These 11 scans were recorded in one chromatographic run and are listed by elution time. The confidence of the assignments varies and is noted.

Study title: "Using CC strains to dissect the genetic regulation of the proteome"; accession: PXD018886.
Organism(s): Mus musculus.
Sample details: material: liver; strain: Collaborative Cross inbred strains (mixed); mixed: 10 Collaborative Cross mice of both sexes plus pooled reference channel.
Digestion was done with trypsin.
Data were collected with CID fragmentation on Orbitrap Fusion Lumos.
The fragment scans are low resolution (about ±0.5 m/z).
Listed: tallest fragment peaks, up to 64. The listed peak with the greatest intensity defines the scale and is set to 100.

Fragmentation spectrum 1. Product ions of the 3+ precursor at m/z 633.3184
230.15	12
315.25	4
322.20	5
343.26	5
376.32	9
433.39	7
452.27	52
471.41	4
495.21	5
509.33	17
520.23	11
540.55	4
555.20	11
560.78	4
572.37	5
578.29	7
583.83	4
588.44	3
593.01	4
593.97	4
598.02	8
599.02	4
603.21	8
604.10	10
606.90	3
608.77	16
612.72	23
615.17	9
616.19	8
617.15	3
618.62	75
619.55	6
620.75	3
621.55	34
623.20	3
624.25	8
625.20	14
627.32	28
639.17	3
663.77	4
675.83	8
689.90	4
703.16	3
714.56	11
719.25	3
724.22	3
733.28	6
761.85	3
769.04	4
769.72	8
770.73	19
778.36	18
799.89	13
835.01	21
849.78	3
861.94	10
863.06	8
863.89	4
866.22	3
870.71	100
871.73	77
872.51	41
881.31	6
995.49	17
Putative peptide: (+229.16)-LQTMYEMETSGK(+229.16) + a sodium ion in place of a proton (+21.982 Da) (site open) - 90%
Identified fragments: y4 at 621.55; parent-H2O+++ at 627.32; y11++ at 778.36; b6++ at 509.33; y3 at 520.23; y10++ at 714.56; y1 at 376.32; y2 at 433.39; b1 at 343.26; b3 at 572.37; a1 at 315.25; b9++ at 689.90; b2 at 471.41; b11++ at 761.85

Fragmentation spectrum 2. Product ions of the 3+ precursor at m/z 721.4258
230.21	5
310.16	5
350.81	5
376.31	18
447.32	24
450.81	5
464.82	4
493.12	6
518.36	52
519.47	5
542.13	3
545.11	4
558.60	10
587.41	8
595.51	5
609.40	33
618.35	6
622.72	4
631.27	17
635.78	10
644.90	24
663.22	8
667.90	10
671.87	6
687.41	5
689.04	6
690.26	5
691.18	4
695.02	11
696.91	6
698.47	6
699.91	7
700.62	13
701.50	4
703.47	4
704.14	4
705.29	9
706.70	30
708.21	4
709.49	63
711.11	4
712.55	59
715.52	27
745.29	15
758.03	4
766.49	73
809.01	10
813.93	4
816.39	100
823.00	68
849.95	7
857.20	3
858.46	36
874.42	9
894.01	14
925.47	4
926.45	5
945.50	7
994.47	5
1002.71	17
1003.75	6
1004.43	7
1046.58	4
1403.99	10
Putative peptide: (+229.16)-K(+229.16)LPMGMTAENLAAK(+229.16) - 99%
Identified fragments: b10++ at 766.49; b11++ at 823.00; b9++ at 709.49; y3 at 518.36; b12++ at 858.46; b7++ at 609.40; parent-H2O+++ at 715.52; b8++ at 644.90; y2 at 447.32; y1 at 376.31; y4 at 631.27; y5 at 745.29; b13++ at 894.01; b2 or b9-H2O++ at 700.62; b8-H2O++ at 635.78; y6 at 874.42; b1 at 587.41; y7 at 945.50; b2++ at 350.81; y3 13C at 519.47; b11-H2O++ at 813.93; y8 at 1046.58

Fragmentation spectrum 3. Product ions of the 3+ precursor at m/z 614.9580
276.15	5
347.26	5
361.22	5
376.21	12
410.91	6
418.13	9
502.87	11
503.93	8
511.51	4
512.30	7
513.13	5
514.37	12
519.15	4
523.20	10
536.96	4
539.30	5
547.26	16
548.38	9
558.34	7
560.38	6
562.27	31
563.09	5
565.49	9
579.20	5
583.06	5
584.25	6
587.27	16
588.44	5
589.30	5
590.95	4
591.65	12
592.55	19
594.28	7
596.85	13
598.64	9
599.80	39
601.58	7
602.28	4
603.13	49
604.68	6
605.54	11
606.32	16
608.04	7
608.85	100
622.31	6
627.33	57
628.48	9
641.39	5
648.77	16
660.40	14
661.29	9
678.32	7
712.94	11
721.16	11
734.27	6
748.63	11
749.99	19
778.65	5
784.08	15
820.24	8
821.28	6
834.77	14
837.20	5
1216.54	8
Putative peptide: (+229.16)-MLC(+57.02)DSWC(+57.02)IEAATR with an M+1 precursor - 99%
Identified fragments: parent-H2O+++ at 608.85; a3 at 606.32; y5 or y9++ at 547.26; b8++ at 648.77; b11++ at 784.08; y6 at 660.40; b12++ at 834.77; b7++ at 591.65; b6-H2O++ at 502.87; b10++ at 748.63; b9++ at 712.94; y4 at 418.13; y10++ at 604.68; y7++ at 410.91; y3 at 347.26; y2 at 276.15; b1 at 361.22

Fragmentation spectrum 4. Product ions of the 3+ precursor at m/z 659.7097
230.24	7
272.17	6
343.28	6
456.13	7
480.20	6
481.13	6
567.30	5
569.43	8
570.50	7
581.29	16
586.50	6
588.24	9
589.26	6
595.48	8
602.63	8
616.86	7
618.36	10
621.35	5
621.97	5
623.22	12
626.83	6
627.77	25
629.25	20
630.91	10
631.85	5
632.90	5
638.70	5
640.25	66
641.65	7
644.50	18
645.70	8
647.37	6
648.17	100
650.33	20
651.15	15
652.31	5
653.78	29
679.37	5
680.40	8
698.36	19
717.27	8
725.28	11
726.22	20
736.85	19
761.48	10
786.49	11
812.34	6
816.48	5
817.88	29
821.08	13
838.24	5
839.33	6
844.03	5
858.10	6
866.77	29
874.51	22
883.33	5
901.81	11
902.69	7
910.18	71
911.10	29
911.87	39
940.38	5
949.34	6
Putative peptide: none found

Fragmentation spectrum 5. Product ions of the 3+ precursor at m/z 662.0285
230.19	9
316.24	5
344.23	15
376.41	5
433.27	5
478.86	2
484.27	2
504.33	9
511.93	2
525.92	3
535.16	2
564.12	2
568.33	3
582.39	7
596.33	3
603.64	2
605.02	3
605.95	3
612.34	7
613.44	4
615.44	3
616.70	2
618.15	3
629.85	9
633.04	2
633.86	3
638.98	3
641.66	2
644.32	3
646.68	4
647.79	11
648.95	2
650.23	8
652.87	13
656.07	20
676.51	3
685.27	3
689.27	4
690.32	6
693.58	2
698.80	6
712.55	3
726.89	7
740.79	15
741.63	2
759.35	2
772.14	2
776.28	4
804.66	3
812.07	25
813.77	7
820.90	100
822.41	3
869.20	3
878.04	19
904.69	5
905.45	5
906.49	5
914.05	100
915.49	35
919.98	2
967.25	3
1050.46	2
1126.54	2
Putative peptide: (+229.16)-NPFGNVGLLMGEAGK(+229.16), carrying a sodium ion in place of a proton (+21.982 Da) at an undetermined site - 90%
Identified fragments: y14++ at 820.90; b7 at 915.49; y14-H2O++ at 812.07; parent-H2O+++ at 656.07; b12++ at 740.79; b1 at 344.23; y3 at 504.33; y12++ at 698.80; y1 at 376.41; y2 at 433.27; a1 at 316.24; y9 at 1126.54

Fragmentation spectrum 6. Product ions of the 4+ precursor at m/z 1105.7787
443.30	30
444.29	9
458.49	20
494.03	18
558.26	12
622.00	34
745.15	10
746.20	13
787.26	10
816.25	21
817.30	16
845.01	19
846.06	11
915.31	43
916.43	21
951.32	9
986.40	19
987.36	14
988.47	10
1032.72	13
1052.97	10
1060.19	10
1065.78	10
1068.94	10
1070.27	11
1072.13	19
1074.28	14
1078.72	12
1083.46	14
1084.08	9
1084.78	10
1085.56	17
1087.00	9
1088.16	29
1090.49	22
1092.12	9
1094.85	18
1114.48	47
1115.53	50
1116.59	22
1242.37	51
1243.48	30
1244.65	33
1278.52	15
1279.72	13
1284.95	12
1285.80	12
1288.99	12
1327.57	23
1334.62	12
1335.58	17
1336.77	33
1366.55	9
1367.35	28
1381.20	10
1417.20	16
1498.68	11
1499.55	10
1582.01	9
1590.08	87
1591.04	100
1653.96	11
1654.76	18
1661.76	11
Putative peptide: (+229.16)-GGGGSAEAVAQQPSYVYSC(+57.02)DPYTLAYYGYPYN(+0.98)ALIGPNR - 45%; or (+229.16)-GGGGSAEAVAQQPSYVYSC(+57.02)DPYTLAYYGYPYNALIGPN(+0.98)R - 35%
Positional isomers that this scan does not fully resolve.
Identified fragments, assuming the first: y27++ at 1590.08; b12 at 1242.37; y10 at 1115.53; b11 at 1114.48; b9 at 915.31; b12++ at 622.00; b12 13C at 1243.48; y4 at 443.30; y10 13C at 1116.59; b9 13C at 916.43; b8 at 816.25; b10 at 986.40; y12 at 1335.58; y11 at 1278.52; b10 13C at 987.36; y22++ at 1284.95; y28++ at 1653.96; y13 at 1498.68; y14 at 1661.76; b7 at 745.15; y13 13C at 1499.55; y23++ at 1366.55; y4 13C at 444.29

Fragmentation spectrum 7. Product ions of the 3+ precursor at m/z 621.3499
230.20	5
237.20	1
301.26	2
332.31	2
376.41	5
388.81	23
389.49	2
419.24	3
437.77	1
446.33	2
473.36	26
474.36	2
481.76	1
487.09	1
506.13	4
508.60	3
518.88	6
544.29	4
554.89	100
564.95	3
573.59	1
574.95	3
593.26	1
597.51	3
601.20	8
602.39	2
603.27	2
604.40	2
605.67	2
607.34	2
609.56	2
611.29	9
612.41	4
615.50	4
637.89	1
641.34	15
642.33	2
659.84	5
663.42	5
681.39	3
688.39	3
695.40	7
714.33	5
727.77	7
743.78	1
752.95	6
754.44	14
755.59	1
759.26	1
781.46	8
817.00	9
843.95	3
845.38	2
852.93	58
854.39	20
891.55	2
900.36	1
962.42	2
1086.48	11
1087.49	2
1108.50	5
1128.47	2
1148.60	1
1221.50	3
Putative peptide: (+229.16)-AWNIWADIPAPK(+229.16), carrying a sodium ion in place of a proton (+21.982 Da) at an undetermined site - 90%
Identified fragments: b7++ at 554.89; y2 at 473.36; y4 at 641.34; y5 at 754.44; b8++ at 611.29; y11++ at 781.46; b3 at 601.20; b10++ at 695.40; b9++ at 659.84; b4 at 714.33; b7 at 1108.50; y3 at 544.29; y8++ at 574.95; y10++ at 688.39; b8 at 1221.50; y4 13C at 642.33; y2 13C at 474.36; b3 13C at 602.39; y5 13C at 755.59; y8 at 1148.60

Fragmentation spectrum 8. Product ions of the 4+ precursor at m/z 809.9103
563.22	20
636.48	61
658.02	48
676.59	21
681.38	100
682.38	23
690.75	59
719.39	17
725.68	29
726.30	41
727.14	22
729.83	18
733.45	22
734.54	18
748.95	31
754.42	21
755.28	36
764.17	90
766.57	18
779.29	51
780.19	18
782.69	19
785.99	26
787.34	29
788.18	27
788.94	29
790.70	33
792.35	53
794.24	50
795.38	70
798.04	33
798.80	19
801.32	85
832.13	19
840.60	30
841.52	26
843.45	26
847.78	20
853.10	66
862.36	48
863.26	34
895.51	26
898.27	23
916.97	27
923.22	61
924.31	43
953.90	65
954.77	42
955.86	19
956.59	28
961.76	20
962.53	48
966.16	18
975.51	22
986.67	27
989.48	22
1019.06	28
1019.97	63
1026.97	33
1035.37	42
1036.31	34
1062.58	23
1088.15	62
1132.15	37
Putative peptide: (+229.16)-AVYLGELSHDQDVVEYIMNQPNVVPR plus a sodium ion in place of a proton (+21.982 Da), site not determined - 90%
Identified fragments: y6 at 681.38; b15++ at 953.90; y17++ at 1019.97; y18++ at 1088.15; y8 at 923.22; b12++ at 779.29; b10++ at 658.02; b6 at 862.36; y8 13C at 924.31; b16++ at 1035.37; b6 13C at 863.26; y13++ at 790.70; y14++ at 840.60; y6 13C at 682.38; b8 at 1062.58; b7 at 975.51; b5 at 733.45; b3 at 563.22; y16++ at 961.76

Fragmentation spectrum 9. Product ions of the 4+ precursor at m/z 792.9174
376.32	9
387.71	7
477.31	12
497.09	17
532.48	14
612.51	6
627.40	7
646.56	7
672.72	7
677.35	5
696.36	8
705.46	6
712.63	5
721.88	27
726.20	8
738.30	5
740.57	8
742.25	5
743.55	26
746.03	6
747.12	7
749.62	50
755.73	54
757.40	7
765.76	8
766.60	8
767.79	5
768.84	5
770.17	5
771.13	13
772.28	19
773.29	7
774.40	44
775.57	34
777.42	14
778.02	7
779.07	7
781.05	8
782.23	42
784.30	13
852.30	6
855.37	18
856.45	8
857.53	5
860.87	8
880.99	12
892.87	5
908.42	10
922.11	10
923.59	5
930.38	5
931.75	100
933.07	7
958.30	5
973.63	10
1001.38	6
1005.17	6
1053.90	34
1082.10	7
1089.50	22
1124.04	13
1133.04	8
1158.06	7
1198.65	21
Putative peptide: (+229.16)-GLQVVEHAC(+57.02)SVTSLMLGETMPSITK(+229.16) with a sodium ion in place of a proton (+21.982 Da) (unlocalised) - 90%
Identified fragments: b12++ at 755.73; y5 at 774.40; y17++ at 1053.90; y18++ at 1089.50; y19+++ at 772.28; b6 at 855.37; b7++ at 497.09; y12-H2O++ at 777.42; b8++ at 532.48; b19-NH3++ or b19-H2O++ at 1124.04; y2 at 477.31; y16++ at 973.63; y1 at 376.32; b6 13C at 856.45; b19++ at 1133.04; y5++ at 387.71; b18++ at 1082.10; b4 at 627.40; y5-NH3 at 757.40; b11++ at 705.46; b9++ at 612.51; y4 at 677.35

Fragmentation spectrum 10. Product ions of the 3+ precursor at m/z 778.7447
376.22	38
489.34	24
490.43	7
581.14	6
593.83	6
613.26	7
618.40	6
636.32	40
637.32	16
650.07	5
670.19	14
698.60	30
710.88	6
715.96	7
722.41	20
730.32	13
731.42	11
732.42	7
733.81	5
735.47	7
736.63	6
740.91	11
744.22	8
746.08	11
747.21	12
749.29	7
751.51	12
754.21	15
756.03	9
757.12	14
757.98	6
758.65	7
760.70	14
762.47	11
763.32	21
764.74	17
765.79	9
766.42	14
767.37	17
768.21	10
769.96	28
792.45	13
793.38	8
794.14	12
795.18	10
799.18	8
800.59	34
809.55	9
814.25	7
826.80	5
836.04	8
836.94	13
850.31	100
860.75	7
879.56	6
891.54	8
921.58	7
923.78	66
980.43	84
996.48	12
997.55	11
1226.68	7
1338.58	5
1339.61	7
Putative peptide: unidentified

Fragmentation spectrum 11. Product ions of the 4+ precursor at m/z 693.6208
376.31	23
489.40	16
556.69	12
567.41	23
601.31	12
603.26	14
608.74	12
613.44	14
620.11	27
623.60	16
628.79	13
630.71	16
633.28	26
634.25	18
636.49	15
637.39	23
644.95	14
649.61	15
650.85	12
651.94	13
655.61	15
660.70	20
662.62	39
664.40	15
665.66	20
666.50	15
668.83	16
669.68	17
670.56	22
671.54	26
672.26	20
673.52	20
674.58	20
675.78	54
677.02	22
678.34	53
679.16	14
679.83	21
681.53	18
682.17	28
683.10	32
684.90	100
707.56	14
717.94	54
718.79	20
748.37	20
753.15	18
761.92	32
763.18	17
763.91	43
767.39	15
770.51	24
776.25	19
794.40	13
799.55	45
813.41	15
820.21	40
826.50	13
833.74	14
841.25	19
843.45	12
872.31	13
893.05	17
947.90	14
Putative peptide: (+229.16)-FPPATENFLYHLAAAEQMLK(+229.16) plus a sodium ion in place of a proton (+21.982 Da), site not determined - 90%
Identified fragments: y12++ at 820.21; y1 at 376.31; y4 at 748.37; y2 at 489.40; b6 at 872.31